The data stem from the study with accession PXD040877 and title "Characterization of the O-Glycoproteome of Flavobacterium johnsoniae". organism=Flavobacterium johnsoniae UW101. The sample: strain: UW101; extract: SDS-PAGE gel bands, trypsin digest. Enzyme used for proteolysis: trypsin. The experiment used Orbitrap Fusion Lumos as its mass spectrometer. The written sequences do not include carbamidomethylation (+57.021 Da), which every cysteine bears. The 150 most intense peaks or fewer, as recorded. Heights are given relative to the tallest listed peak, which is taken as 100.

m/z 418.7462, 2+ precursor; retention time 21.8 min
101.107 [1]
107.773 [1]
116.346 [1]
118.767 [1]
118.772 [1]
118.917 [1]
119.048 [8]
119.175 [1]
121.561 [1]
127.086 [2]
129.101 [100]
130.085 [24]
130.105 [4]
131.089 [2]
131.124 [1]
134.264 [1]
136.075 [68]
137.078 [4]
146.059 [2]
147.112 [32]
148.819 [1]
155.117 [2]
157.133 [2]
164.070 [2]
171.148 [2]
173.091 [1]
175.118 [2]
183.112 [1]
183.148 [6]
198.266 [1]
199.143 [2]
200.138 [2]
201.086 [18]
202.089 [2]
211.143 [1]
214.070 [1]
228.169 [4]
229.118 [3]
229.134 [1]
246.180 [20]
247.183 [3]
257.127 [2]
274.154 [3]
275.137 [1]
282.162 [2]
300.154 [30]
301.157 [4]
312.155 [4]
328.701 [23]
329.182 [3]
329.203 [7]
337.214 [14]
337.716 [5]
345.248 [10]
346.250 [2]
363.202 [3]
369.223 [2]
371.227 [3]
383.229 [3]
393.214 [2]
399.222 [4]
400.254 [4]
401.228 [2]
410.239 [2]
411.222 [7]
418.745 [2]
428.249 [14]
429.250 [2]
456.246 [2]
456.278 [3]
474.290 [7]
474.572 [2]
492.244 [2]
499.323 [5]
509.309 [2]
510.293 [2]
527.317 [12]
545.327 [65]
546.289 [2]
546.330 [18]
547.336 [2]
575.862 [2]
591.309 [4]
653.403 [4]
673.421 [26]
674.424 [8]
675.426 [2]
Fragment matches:
m/z 147.11: y1 +K
m/z 246.18: y2 +V
m/z 345.25: y3 +V
m/z 474.29: y4 +E
m/z 545.33: y5 +A
m/z 673.42: y6 +K
m/z 337.21: y6++
m/z 363.20: b3 +YKA
m/z 492.24: b4 +E
m/z 591.31: b5 +V
m/z 129.10: y1-H2O
m/z 130.09: y1-NH3
m/z 228.17: y2-H2O
m/z 456.28: y4-H2O
m/z 229.13: y4-NH3++
m/z 527.32: y5-H2O
m/z 328.70: y6-NH3++
m/z 274.15: b2-H2O
m/z 275.14: b2-NH3
m/z 418.75: prec++
m/z 171.15: internal-VV-CO
m/z 173.09: internal-AE-CO
m/z 199.14: internal-VV
m/z 200.14: internal-KA
m/z 201.09: internal-AE
m/z 229.12: internal-EV
m/z 300.15: internal-AEV
m/z 329.18: internal-KAE
m/z 399.22: internal-AEVV
m/z 428.25: internal-KAEV
m/z 101.11: immonium K
m/z 136.08: immonium Y
m/z 130.11: y1-H2O isotope
m/z 131.09: y1-NH3 isotope
m/z 137.08: immonium Y isotope
m/z 202.09: internal-AE isotope
m/z 247.18: y2 isotope
m/z 301.16: internal-AEV isotope
m/z 329.20: y6-NH3++ isotope
m/z 337.72: y6++ isotope
m/z 346.25: y3 isotope
m/z 429.25: internal-KAEV isotope
m/z 546.33: y5 isotope
m/z 547.34: y5 2nd isotope
m/z 674.42: y6 isotope
m/z 675.43: y6 2nd isotope
Peptide call: YKAEVVK
Confidence in the match: 0.45
Alternatives: KYAEVVK, probability 0.30
The order of two neighbouring residues is in doubt.
Measured neutral mass: 835.478 Da